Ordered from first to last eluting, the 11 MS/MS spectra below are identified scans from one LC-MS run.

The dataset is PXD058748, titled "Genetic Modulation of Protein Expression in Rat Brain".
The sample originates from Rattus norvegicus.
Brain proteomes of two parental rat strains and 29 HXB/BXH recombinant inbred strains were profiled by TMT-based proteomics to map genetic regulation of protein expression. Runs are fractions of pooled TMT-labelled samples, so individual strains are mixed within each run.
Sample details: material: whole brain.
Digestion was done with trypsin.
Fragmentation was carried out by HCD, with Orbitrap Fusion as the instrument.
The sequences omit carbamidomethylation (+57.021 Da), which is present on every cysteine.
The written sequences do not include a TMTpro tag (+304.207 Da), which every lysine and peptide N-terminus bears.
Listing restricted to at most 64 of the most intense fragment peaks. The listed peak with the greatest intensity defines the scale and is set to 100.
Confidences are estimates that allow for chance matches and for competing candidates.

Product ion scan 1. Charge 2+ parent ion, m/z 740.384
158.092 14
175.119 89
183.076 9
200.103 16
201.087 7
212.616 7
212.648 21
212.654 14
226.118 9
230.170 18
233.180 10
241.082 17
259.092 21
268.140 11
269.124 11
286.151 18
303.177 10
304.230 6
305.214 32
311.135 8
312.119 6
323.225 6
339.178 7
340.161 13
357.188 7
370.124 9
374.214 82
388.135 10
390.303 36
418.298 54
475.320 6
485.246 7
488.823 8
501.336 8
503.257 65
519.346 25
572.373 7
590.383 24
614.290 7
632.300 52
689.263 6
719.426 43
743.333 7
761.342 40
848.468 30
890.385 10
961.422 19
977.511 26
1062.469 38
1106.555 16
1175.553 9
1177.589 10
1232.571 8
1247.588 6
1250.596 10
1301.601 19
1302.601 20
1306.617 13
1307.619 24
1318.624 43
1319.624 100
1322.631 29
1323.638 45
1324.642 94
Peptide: LTAEEEEAQR [firm, 99%]
Modifications: only the fixed ones
Calculated mass: 1478.7537 Da
Share of listed intensity explained: 60%
Protein's organism: Rattus norvegicus
Annotation: 175.119 y1, 303.177 y2, 374.214 y3, 503.257 y4, 632.300 y5, 761.342 y6, 890.385 y7, 961.422 y8, 1062.469 y9, 418.298 b1, 519.346 b2, 590.383 b3, 719.426 b4, 848.468 b5, 977.511 b6, 1106.555 b7, 1177.589 b8, 158.092 y1-NH3, 286.151 y2-NH3, 357.188 y3-NH3, 485.246 y4-H2O, 614.290 y5-H2O, 743.333 y6-H2O, 501.336 b2-H2O, 572.373 b3-H2O, 390.303 a1, 183.076 internal-AE-H2O, 200.103 internal-AQ, 201.087 internal-AE, 241.082 internal-EE-H2O, 259.092 internal-EE, 370.124 internal-EEE-H2O, 388.135 internal-EEE, 305.214 tag ion

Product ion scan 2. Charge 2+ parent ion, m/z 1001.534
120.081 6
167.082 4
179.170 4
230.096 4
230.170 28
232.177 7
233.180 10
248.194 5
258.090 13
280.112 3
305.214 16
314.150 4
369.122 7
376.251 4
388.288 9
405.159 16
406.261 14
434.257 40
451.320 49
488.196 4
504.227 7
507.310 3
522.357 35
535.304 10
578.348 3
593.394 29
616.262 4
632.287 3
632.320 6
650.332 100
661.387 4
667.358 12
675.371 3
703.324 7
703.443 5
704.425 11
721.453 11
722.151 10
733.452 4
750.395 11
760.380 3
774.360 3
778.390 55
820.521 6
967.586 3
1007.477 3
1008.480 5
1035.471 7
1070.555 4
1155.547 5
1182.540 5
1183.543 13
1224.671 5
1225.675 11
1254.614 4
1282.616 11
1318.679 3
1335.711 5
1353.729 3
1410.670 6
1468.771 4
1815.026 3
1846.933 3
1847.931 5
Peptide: ETDQPCFVQAAK [firm, 99%]
Modifications: only the fixed ones
Calculated mass: 2001.0487 Da
Share of listed intensity explained: 70%
Protein's organism: Rattus norvegicus
Annotation: 451.320 y1, 522.357 y2, 593.394 y3, 721.453 y4, 820.521 y5, 967.586 y6, 1224.671 y8, 434.257 b1, 535.304 b2, 650.332 b3, 778.390 b4, 1035.471 b6, 1182.540 b7, 703.443 y4-H2O, 704.425 y4-NH3, 1335.711 y9-NH3, 632.320 b3-H2O, 760.380 b4-H2O, 406.261 a1, 507.310 a2, 750.395 a4, 1007.477 a6, 230.096 internal-PC-CO, 258.090 internal-PC, 405.159 internal-PCF, 504.227 internal-PCFV, 632.287 internal-PCFVQ, 703.324 internal-PCFVQA, 120.081 imm(F), 305.214 tag ion

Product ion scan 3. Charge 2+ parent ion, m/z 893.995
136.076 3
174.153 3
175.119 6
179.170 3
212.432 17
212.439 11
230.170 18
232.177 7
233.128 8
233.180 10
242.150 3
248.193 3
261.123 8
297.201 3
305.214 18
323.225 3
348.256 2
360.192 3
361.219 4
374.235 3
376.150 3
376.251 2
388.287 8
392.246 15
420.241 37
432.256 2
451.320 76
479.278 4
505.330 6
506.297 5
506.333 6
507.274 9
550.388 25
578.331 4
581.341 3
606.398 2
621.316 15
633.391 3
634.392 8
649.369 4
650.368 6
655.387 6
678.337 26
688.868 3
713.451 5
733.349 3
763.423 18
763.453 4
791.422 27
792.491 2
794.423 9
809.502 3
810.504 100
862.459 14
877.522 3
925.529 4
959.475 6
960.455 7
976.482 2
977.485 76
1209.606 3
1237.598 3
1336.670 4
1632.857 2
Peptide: DSNGLADPYVK [firm, 99%]
Modifications: only the fixed ones
Calculated mass: 1785.9758 Da
Share of listed intensity explained: 73%
Protein's organism: Rattus norvegicus
Annotation: 451.320 y1, 550.388 y2, 713.451 y3, 810.504 y4, 925.529 y5, 420.241 b1, 507.274 b2, 621.316 b3, 678.337 b4, 791.422 b5, 862.459 b6, 977.485 b7, 1237.598 b9, 1336.670 b10, 792.491 y4-H2O, 959.475 b7-H2O, 960.455 b7-NH3, 392.246 a1, 479.278 a2, 763.423 a5, 1209.606 a9, 233.128 internal-PY-CO, 242.150 internal-GLA, 261.123 internal-PY, 360.192 internal-PYV, 376.150 internal-DPY, 136.076 imm(Y), 305.214 tag ion

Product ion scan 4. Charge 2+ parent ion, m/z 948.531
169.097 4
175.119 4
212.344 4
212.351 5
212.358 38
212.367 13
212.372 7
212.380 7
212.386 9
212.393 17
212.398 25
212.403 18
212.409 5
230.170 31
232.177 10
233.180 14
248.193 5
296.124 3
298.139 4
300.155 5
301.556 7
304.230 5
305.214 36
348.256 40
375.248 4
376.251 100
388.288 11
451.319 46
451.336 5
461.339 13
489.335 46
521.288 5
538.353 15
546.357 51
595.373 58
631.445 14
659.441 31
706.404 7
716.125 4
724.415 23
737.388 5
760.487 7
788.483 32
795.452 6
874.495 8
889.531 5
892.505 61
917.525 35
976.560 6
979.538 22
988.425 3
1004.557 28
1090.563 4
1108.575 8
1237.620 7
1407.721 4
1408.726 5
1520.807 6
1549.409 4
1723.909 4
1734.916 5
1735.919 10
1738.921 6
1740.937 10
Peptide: ALGLEESPAEGSK [firm, 99%]
Modifications: only the fixed ones
Calculated mass: 1895.0497 Da
Share of listed intensity explained: 71%
Annotation: 451.319 y1, 538.353 y2, 595.373 y3, 724.415 y4, 795.452 y5, 892.505 y6, 979.538 y7, 1108.575 y8, 1237.620 y9, 1407.721 y11, 1520.807 y12, 376.251 b1, 489.335 b2, 546.357 b3, 659.441 b4, 788.483 b5, 917.525 b6, 1004.557 b7, 706.404 y4-H2O, 874.495 y6-H2O, 1090.563 y8-H2O, 348.256 a1, 461.339 a2, 631.445 a4, 760.487 a5, 889.531 a6, 976.560 a7, 169.097 internal-PA, 298.139 internal-PAE, 300.155 internal-GLE, 305.214 tag ion, 1408.726 y11 M+1

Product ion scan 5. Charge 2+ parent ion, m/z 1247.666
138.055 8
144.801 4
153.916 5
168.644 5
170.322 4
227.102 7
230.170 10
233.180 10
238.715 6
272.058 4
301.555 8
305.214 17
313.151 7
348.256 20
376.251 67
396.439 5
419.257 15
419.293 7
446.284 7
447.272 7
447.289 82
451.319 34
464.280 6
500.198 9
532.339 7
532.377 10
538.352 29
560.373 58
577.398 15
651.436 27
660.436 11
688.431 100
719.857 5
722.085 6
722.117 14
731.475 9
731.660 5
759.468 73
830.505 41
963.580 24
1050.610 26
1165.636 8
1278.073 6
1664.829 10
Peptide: AALQAAPESADDSPSQLSK [firm, 99%]
Modifications: only the fixed ones
Calculated mass: 2493.3208 Da
Share of listed intensity explained: 81%
Protein's organism: Rattus norvegicus
Annotation: 451.319 y1, 538.352 y2, 651.436 y3, 963.580 y6, 1050.610 y7, 1165.636 y8, 1664.829 y13, 376.251 b1, 447.289 b2, 560.373 b3, 688.431 b4, 759.468 b5, 830.505 b6, 348.256 a1, 419.293 a2, 532.377 a3, 660.436 a4, 731.475 a5, 227.102 internal-PE, 313.151 internal-PSQ, 500.198 internal-PESAD, 305.214 tag ion

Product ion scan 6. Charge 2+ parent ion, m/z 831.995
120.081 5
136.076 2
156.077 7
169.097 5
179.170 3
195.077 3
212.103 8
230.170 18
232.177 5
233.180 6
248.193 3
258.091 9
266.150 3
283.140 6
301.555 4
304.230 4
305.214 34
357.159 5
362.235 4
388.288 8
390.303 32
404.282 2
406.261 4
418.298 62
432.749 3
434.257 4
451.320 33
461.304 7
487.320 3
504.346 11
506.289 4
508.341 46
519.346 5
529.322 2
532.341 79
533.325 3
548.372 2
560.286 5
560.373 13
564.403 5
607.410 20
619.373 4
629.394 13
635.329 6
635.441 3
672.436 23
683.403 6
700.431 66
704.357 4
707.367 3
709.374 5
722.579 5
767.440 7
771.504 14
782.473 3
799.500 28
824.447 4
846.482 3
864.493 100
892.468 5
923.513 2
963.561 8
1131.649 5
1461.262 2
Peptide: LNPAVPCVGK [firm, 99%]
Modifications: only the fixed ones
Calculated mass: 1661.9784 Da
Share of listed intensity explained: 78%
Protein's organism: Rattus norvegicus
Annotation: 451.320 y1, 508.341 y2, 607.410 y3, 767.440 y4, 864.493 y5, 432.749 y5++, 963.561 y6, 1131.649 y8, 418.298 b1, 532.341 b2, 629.394 b3, 700.431 b4, 799.500 b5, 683.403 b4-NH3, 782.473 b5-NH3, 390.303 a1, 504.346 a2, 672.436 a4, 771.504 a5, 169.097 internal-PA, 212.103 internal-NP, 258.091 internal-PC, 283.140 internal-NPA, 357.159 internal-VPC, 305.214 tag ion

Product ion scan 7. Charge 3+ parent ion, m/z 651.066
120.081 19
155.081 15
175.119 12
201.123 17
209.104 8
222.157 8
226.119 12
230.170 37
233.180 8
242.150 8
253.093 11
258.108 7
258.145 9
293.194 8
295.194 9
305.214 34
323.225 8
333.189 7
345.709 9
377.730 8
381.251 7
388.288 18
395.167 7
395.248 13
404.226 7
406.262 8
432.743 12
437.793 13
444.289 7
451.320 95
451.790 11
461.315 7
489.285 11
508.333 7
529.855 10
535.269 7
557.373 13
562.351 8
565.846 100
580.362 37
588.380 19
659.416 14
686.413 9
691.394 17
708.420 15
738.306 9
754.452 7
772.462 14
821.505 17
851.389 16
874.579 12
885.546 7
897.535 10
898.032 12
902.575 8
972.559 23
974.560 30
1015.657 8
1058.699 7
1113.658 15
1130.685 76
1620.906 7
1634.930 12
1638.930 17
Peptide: RIQSLLDIQEK [firm, 99%]
Modifications: only the fixed ones
Calculated mass: 1950.1759 Da
Share of listed intensity explained: 55%
Protein's organism: Rattus norvegicus
Annotation: 451.320 y1, 580.362 y2, 708.420 y3, 821.505 y4, 461.315 b1, 395.248 b4++, 902.575 b5, 451.790 b5++, 1015.657 b6, 508.333 b6++, 1130.685 b7, 565.846 b7++, 686.413 b9++, 562.351 y2-H2O, 691.394 y3-NH3, 345.709 y3-H2O++, 557.373 b2-NH3, 772.462 b4-NH3, 885.546 b5-NH3, 1113.658 b7-NH3, 874.579 a5, 201.123 internal-SL, 242.150 internal-IQ, 258.108 internal-QE, 305.214 tag ion

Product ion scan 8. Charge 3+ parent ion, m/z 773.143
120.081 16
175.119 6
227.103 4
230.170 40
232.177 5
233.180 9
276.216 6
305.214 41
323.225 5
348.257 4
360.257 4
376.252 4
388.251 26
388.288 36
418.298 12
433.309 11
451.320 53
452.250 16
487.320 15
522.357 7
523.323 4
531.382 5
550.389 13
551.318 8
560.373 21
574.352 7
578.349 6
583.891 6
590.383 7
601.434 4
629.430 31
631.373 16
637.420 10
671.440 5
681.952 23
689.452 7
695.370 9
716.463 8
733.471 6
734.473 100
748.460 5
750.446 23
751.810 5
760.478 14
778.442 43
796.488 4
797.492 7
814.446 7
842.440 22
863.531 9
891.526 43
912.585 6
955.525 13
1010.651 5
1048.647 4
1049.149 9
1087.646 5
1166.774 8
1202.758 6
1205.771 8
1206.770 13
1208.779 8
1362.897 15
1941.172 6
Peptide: M(+15.99)VSGFIPVKPSVK [firm, 99%]
Modifications: oxidation on M1
Calculated mass: 2316.4061 Da
Share of listed intensity explained: 61%
Annotation: 451.320 y1, 550.389 y2, 637.420 y3, 734.473 y4, 1166.774 y5, 583.891 y5++, 1362.897 y7, 681.952 y7++, 452.250 b1, 551.318 b2, 695.370 b4, 842.440 b5, 955.525 b6, 433.309 y1-H2O, 716.463 y4-H2O, 487.320 b2-CH4SO, 574.352 b3-CH4SO, 631.373 b4-CH4SO, 778.442 b5-CH4SO, 891.526 b6-CH4SO, 1087.646 b8-CH4SO, 523.323 a2, 814.446 a5, 751.810 precursor-CH4SO+++, 629.430 internal-PVK, 912.585 internal-PVKPSV, 120.081 imm(F), 305.214 tag ion

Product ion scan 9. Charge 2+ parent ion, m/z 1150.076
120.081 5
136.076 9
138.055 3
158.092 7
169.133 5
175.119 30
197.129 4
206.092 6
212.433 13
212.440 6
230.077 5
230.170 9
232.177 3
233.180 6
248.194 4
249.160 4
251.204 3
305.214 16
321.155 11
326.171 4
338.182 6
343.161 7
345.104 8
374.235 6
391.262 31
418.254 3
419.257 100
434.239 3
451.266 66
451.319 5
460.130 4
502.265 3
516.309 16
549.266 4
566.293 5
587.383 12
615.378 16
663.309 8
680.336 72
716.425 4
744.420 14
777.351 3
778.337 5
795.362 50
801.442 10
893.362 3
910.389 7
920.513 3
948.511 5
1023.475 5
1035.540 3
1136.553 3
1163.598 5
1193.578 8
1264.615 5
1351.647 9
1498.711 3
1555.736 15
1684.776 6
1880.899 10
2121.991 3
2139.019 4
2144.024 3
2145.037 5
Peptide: NPVEGFSAGLIDDNDLYR [firm, 99%]
Modifications: only the fixed ones
Calculated mass: 2298.1453 Da
Share of listed intensity explained: 88%
Protein's organism: Rattus norvegicus
Annotation: 175.119 y1, 338.182 y2, 451.266 y3, 566.293 y4, 680.336 y5, 795.362 y6, 910.389 y7, 1023.475 y8, 1136.553 y9, 1193.578 y10, 1264.615 y11, 1351.647 y12, 1498.711 y13, 1555.736 y14, 1684.776 y15, 1880.899 y17, 419.257 b1, 516.309 b2, 615.378 b3, 744.420 b4, 801.442 b5, 948.511 b6, 1035.540 b7, 1163.598 b9, 158.092 y1-NH3, 321.155 y2-NH3, 434.239 y3-NH3, 549.266 y4-NH3, 663.309 y5-NH3, 777.351 y6-H2O, 778.337 y6-NH3, 893.362 y7-NH3, 391.262 a1, 587.383 a3, 716.425 a4, 920.513 a6, 169.133 internal-PV-CO, 197.129 internal-PV, 230.077 internal-DN, 326.171 internal-PVE, 343.161 internal-NDL, 345.104 internal-DDN, 460.130 internal-DDND, 120.081 imm(F), 136.076 imm(Y), 305.214 tag ion

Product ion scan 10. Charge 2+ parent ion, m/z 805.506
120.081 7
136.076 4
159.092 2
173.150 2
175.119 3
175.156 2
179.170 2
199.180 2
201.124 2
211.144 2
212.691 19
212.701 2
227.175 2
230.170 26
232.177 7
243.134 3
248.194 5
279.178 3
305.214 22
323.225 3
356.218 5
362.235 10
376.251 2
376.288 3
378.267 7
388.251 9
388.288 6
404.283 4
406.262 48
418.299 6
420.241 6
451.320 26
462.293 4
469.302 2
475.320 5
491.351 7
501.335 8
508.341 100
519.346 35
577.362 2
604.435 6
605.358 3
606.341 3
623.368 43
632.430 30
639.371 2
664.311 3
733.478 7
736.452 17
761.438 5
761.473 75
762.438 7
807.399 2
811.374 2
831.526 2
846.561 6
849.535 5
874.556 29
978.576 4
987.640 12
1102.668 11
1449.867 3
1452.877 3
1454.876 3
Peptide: TLLEILDGK [firm, 99%]
Modifications: only the fixed ones
Calculated mass: 1608.9948 Da
Share of listed intensity explained: 75%
Protein's organism: Rattus norvegicus
Annotation: 451.320 y1, 508.341 y2, 623.368 y3, 736.452 y4, 849.535 y5, 978.576 y6, 406.262 b1, 519.346 b2, 632.430 b3, 761.473 b4, 874.556 b5, 987.640 b6, 1102.668 b7, 605.358 y3-H2O, 606.341 y3-NH3, 831.526 y5-H2O, 501.335 b2-H2O, 378.267 a1, 491.351 a2, 604.435 a3, 733.478 a4, 846.561 a5, 199.180 internal-LL-CO, 227.175 internal-LL, 243.134 internal-LE, 356.218 internal-LLE, 469.302 internal-LLEI, 305.214 tag ion

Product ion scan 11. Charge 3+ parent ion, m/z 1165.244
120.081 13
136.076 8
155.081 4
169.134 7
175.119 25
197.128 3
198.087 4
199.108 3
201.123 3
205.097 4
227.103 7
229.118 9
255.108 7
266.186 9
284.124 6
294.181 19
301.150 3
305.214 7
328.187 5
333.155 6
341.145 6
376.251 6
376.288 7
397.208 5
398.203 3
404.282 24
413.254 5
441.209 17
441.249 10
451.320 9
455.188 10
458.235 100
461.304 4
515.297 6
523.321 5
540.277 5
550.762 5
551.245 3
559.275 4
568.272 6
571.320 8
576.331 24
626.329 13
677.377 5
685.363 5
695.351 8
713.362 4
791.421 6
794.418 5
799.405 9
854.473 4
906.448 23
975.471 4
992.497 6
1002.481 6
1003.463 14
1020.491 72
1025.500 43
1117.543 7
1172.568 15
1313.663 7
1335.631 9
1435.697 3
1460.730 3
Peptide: VGDTNDNPPVFGQSVVEVYFPENNIPGER [firm, 99%]
Modifications: only the fixed ones
Calculated mass: 3492.7122 Da
Share of listed intensity explained: 85%
Protein's organism: Rattus norvegicus
Annotation: 175.119 y1, 458.235 y4, 571.320 y5, 685.363 y6, 799.405 y7, 1025.500 y9, 1172.568 y10, 1335.631 y11, 404.282 b1, 461.304 b2, 576.331 b3, 677.377 b4, 791.421 b5, 906.448 b6, 1020.491 b7, 1117.543 b8, 1313.663 b10, 1460.730 b11, 441.209 y4-NH3, 1002.481 b7-H2O, 1003.463 b7-NH3, 376.288 a1, 992.497 a7, 155.081 internal-PG, 169.134 internal-PV-CO, 197.128 internal-PV, 199.108 internal-PE-CO, 201.123 internal-VE-CO, 205.097 internal-FG, 227.103 internal-PE, 229.118 internal-VE, 284.124 internal-PGE, 294.181 internal-PPV, 328.187 internal-VVE, 333.155 internal-FGQ, 341.145 internal-PEN, 397.208 internal-IPGE, 441.249 internal-PPVF, 455.188 internal-PENN, 568.272 internal-PENNI, 626.329 internal-PPVFGQ, 120.081 imm(F), 136.076 imm(Y), 305.214 tag ion